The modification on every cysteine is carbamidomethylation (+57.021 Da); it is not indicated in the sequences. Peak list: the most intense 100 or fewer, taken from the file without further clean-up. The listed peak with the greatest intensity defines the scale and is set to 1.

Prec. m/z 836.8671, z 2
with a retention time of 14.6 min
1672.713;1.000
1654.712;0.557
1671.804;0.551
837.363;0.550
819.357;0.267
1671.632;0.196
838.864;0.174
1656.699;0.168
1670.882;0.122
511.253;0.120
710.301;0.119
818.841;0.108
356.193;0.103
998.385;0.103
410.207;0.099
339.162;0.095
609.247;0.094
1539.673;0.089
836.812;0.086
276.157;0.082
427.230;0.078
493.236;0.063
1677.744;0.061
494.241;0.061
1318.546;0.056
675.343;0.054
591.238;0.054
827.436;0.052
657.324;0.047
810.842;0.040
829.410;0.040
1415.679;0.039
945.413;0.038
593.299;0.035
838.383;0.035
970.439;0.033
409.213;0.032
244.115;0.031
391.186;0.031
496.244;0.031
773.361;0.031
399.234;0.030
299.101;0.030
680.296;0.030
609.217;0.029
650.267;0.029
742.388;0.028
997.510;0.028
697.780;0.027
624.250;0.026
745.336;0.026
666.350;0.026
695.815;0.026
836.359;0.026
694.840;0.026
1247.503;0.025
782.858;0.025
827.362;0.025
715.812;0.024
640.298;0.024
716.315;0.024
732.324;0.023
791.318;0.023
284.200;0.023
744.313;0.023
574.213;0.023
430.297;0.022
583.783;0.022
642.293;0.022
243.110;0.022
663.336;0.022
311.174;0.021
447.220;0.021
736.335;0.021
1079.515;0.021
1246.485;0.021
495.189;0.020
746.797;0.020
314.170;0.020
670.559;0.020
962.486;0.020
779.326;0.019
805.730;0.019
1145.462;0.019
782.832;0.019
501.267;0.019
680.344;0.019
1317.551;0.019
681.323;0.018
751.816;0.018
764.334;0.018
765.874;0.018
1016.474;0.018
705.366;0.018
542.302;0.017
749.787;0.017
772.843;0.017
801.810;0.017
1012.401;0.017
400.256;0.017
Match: QNLATFCQTW(diox)DEK, probability 0.90
Chemical formula: C71H105N19O26S; Error: -0.1 ppm; Intensity explained: 20%; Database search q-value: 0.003; Neutral mass: 1671.720 Da
Peak annotations: y(2) at 276.157, y(3) at 391.186, y(4) at 609.247, y(5) at 710.301, y(7) at 998.385, y(8) at 1145.462, y(9) at 1246.485, y(10) at 1317.551, y(11)^2+ at 715.812, y(12)^2+ at 772.843, b(2) at 243.110, b(3) at 356.193, b(4) at 427.230, b(6) at 675.343, y(4)-H2O at 591.238, y(10)-H2O^2+ at 650.267, y(12)-NH3^2+ at 764.334, b(3)-NH3 at 339.162, b(4)-H2O at 409.213, b(4)-NH3 at 410.207, b(5)-NH3 at 511.253, b(6)-H2O at 657.324, b(8)-H2O at 945.413, a(4) at 399.234, y(11)^2+ isotope at 716.315

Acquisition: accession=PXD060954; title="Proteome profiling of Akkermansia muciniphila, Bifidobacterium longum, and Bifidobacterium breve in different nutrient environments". organism=Akkermansia muciniphila ATCC BAA-835. Conditions of this sample: strain: ATCC BAA-835; treatment: monoculture; medium: BHI base medium; material: cell pellet; time: 24 h. Digestion protease: trypsin. The mass spectrometer was timsTOF Pro.